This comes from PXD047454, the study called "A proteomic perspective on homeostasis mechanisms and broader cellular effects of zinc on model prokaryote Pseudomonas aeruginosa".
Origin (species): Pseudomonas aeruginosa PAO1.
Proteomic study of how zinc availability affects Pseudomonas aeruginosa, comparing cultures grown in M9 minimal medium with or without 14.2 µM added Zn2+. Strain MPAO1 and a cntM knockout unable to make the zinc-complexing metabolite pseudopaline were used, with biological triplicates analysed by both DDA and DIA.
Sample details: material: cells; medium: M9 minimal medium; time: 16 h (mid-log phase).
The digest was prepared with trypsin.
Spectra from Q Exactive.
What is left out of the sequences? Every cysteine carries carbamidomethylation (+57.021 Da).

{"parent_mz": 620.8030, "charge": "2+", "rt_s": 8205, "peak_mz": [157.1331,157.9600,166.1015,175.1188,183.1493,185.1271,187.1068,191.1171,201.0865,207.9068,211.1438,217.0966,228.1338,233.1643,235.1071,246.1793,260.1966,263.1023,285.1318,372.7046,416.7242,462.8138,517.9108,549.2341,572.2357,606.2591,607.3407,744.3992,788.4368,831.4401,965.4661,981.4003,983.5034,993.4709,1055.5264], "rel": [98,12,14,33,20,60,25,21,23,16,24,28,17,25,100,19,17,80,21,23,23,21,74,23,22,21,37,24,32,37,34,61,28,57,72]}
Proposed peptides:
1) FDFSHFEAIK, very high
Formula: C60H81N13O16
Backbone bonds with an ion: 5 of 9
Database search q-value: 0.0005
From protein: Alanine--tRNA ligase (alaS, Q9I553)
Annotation: 260.1966 [y2]; 607.3407 [y5]; 744.3992 [y6]; 372.7046 [y6²⁺]; 831.4401 [y7]; 263.1023 [b2]; 981.4003 [b8]; 235.1071 [a2]